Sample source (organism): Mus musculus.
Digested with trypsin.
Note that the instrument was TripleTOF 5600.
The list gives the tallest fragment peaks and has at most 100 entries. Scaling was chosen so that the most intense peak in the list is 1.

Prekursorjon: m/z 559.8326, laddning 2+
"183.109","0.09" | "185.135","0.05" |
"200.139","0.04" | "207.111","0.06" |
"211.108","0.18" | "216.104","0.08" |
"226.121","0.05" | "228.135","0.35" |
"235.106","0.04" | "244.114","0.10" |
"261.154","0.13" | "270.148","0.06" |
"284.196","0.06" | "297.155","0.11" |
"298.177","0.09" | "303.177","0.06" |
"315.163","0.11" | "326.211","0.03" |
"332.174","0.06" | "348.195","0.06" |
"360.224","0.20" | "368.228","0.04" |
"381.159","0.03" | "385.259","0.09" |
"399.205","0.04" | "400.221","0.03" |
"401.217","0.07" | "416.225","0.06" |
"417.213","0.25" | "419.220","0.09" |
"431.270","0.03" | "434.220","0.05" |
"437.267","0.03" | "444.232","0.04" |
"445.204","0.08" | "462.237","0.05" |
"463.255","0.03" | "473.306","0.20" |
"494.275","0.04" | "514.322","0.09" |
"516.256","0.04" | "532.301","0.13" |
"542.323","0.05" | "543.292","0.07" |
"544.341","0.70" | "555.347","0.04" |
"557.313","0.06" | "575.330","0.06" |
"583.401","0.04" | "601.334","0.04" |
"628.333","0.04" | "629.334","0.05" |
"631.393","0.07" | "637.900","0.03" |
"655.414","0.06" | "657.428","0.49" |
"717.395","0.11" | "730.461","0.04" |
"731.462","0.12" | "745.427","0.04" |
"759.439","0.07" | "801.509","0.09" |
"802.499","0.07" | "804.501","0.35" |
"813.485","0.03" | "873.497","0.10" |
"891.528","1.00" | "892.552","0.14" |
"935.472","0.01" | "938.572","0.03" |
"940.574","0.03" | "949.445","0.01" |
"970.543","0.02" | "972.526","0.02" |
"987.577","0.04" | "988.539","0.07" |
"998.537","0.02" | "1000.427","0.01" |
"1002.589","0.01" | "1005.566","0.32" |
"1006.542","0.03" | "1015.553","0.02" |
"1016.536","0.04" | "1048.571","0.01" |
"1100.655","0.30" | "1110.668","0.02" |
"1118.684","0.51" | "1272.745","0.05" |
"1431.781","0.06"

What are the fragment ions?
[(261.154, "y2"), (360.224, "y3"), (473.306, "y4"), (544.341, "y5"), (657.428, "y6"), (804.501, "y7"), (891.528, "y8"), (1005.566, "y9"), (228.135, "b2"), (315.163, "b3"), (462.237, "b4"), (575.330, "b5"), (759.439, "b7"), (437.267, "y8-H2O²⁺"), (987.577, "y9-H2O"), (988.539, "y9-NH3"), (211.108, "b2-NH3"), (297.155, "b3-H2O"), (444.232, "b4-H2O"), (445.204, "b4-NH3"), (557.313, "b5-H2O"), (629.334, "b6-NH3"), (200.139, "a2"), (207.111, "SF-CO internal"), (235.106, "SF internal"), (284.196, "ALV internal")]

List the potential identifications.
LNSFIALVNK
P(correct): 0.99

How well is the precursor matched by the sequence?
Theoretical m/z 559.8320; mass error +1.0 ppm.

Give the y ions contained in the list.
y2, y3, y4, y5, y6, y7, y8 and y9.

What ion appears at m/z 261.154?
The ion y2 gives the peak at m/z 261.154; it corresponds to the last 2 residues (NK), charge 1+.